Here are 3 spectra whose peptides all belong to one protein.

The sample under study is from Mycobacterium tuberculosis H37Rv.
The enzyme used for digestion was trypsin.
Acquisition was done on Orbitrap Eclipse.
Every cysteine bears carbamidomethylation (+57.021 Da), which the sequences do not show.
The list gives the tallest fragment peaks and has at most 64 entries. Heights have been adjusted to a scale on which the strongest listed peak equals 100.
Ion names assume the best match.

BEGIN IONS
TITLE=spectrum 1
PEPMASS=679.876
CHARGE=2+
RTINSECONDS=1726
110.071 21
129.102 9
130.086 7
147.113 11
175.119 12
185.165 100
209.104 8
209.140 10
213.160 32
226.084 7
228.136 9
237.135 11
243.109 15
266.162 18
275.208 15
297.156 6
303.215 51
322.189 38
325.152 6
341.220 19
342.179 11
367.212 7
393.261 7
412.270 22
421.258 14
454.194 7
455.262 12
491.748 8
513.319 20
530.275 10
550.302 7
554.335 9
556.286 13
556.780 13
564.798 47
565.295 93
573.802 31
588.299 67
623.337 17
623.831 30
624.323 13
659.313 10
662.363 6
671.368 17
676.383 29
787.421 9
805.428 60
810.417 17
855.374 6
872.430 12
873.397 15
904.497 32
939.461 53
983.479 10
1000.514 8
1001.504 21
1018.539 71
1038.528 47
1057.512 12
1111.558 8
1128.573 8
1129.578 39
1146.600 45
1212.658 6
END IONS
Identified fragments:
* 147.113 = y1 +K
* 275.208 = y2 +K
* 412.270 = y3 +H
* 513.319 = y4 +T
* 676.383 = y5 +Y
* 805.428 = y6 +E
* 904.497 = y7 +V
* 1018.539 = y8 +N
* 1146.600 = y9 +Q
* 573.802 = y9^2
* 623.337 = y10^2 +V
* 213.160 = b2 +LV
* 341.220 = b3 +Q
* 455.262 = b4 +N
* 554.335 = b5 +V
* 1212.658 = b10
* 129.102 = y1-H2O
* 130.086 = y1-NH3
* 787.421 = y6-H2O
* 1001.504 = y8-NH3
* 1128.573 = y9-H2O
* 1129.578 = y9-NH3
* 564.798 = y9-H2O^2
* 565.295 = y9-NH3^2
* 185.165 = a2
* 671.368 = prec-NH3^2
* 228.136 = internal VQ
* 243.109 = internal QN
* 266.162 = internal HK
* 342.179 = internal VQN
* 367.212 = internal THK
* 530.275 = internal YTHK
* 110.071 = Imm-H
Peptide candidates:
  LVQNVEYTHKK: 0.99

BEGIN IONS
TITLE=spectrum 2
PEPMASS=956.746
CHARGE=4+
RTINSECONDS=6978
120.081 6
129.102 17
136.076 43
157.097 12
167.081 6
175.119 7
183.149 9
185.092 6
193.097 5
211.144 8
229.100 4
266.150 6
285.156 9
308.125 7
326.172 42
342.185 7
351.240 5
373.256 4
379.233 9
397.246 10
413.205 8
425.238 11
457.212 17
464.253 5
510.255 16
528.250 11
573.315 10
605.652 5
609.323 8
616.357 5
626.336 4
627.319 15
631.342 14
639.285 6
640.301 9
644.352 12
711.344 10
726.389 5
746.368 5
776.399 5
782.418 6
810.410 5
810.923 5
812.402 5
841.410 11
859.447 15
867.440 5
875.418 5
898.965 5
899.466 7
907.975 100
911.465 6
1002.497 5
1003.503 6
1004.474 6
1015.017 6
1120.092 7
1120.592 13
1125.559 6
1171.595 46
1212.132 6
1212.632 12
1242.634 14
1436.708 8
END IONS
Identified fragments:
* 175.119 = y1 +R
* 373.256 = y3 +VV
* 631.342 = y5 +EE
* 746.368 = y6 +D
* 875.418 = y7 +E
* 1003.503 = y8 +K
* 1171.595 = y10 +PA
* 1242.634 = y11 +A
* 1436.708 = y13 +GH
* 810.923 = y15^2 +AI
* 859.447 = y16^2 +P
* 907.975 = y17^2 +P
* 605.652 = y17^3
* 1015.017 = y19^2 +DV
* 1120.092 = y21^2 +PL
* 1212.132 = y23^2 +PS
* 157.097 = b2 +GV
* 285.156 = b3 +Q
* 626.336 = b6 +PML
* 812.402 = b8 +DA
* 911.465 = b9 +V
* 1125.559 = b11 +VD
* 898.965 = y17-H2O^2
* 899.466 = y17-NH3^2
* 129.102 = a2
* 167.081 = internal PS-H2O
* 183.149 = internal LP-CO
* 185.092 = internal PS
* 211.144 = internal LP
* 229.100 = internal PM
* 266.150 = internal PPA
* 326.172 = internal PLD
* 342.185 = internal PML
* 379.233 = internal PPAI
* 413.205 = internal SPLD
* 425.238 = internal PLDV
* 457.212 = internal PMLD
* 510.255 = internal PSPLD
* 528.250 = internal PMLDA
* 573.315 = internal PPAIGH
* 609.323 = internal PSPLDV
* 627.319 = internal PMLDAV
* 136.076 = Imm-Y
* 1120.592 = y21^2+i
* 1212.632 = y23^2+i
Peptide candidates:
  GVQPMLDAVVDYLPSPLDVPPAIGHAPAKEDEEVVR: 0.99

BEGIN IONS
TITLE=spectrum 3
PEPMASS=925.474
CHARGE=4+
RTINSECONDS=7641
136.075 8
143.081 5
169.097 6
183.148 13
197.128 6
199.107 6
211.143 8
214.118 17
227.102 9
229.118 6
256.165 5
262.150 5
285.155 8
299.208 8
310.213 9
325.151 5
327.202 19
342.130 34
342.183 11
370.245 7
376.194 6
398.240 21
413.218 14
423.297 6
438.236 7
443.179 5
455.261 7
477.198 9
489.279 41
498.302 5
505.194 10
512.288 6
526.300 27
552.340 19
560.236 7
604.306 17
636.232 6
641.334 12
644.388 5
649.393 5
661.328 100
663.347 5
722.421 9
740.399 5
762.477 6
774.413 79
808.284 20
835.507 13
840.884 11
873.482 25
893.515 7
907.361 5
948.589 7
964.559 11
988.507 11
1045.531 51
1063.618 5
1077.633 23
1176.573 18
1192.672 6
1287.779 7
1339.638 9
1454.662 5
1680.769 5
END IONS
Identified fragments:
* 262.150 = y2 +SR
* 376.194 = y3 +N
* 489.279 = y4 +L
* 604.306 = y5 +D
* 661.328 = y6 +G
* 774.413 = y7 +I
* 873.482 = y8 +V
* 988.507 = y9 +D
* 1045.531 = y10 +G
* 1176.573 = y11 +M
* 1339.638 = y12 +Y
* 1454.662 = y13 +D
* 1680.769 = y15 +PE
* 840.884 = y15^2
* 143.081 = b2 +AA
* 214.118 = b3 +A
* 327.202 = b4 +L
* 398.240 = b5 +A
* 526.300 = b6 +Q
* 722.421 = b8 +PV
* 835.507 = b9 +I
* 948.589 = b10 +L
* 1077.633 = b11 +E
* 1287.779 = b13 +PI
* 299.208 = a4
* 370.245 = a5
* 498.302 = a6
* 183.148 = internal PI-CO
* 197.128 = internal PV
* 199.107 = internal TP
* 211.143 = internal PI
* 227.102 = internal EP
* 229.118 = internal VE
* 256.165 = internal AAL
* 310.213 = internal PVI
* 342.130 = internal PED
* 342.183 = internal PIM
* 423.297 = internal PVIL
* 443.179 = internal TPED
* 505.194 = internal PEDY
* 512.288 = internal PIMAV
* 552.340 = internal PVILE
* 636.232 = internal PEDYM
* 641.334 = internal PIMAVE
* 649.393 = internal PVILEP
* 136.075 = Imm-Y
Peptide candidates:
  AAALAQPVILEPIMAVEVTTPEDYMGDVIGDLNSR: 0.99

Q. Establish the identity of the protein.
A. Elongation factor G (fusA, P9WNM7).

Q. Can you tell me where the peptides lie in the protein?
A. GVQPMLDAVVDYLPSPLDVPPAIGHAPAKEDEEVVR (271-306), LVQNVEYTHKK (494-504), AAALAQPVILEPIMAVEVTTPEDYMGDVIGDLNSR (600-634).

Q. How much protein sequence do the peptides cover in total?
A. Residue count: 82 covered of 701 total (12%).